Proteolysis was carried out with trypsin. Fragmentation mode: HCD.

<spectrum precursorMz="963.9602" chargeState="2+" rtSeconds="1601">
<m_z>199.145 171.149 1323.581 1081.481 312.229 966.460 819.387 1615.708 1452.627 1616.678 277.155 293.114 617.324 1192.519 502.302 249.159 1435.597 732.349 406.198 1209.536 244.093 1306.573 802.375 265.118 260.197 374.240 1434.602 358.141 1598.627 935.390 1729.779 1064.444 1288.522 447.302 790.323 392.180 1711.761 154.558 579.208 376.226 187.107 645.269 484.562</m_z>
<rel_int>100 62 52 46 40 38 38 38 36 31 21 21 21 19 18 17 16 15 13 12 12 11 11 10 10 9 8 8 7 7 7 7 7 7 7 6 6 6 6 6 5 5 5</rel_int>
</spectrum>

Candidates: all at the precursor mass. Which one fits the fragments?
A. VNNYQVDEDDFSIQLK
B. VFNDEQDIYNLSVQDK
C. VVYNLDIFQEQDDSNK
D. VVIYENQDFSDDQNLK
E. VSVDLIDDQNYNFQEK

Chosen: D (VVIYENQDFSDDQNLK).

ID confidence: high, 99%
Assigned peaks: {"y2": 260.197, "y3": 374.240, "y4": 502.302, "y5": 617.324, "y6": 732.349, "y7": 819.387, "y8": 966.460, "y9": 1081.481, "y10": 1209.536, "y11": 1323.581, "y12": 1452.627, "y13": 1615.708, "b2": 199.145, "b3": 312.229, "y9-NH3": 1064.444, "y10-NH3": 1192.519, "y11-NH3": 1306.573, "y12-H2O": 1434.602, "y12-NH3": 1435.597, "y14-NH3": 1711.761, "a2": 171.149, "EN internal": 244.093, "IY-CO internal": 249.159, "YE-CO internal": 265.118, "IY internal": 277.155, "YE internal": 293.114, "VIY internal": 376.226, "IYE internal": 406.198}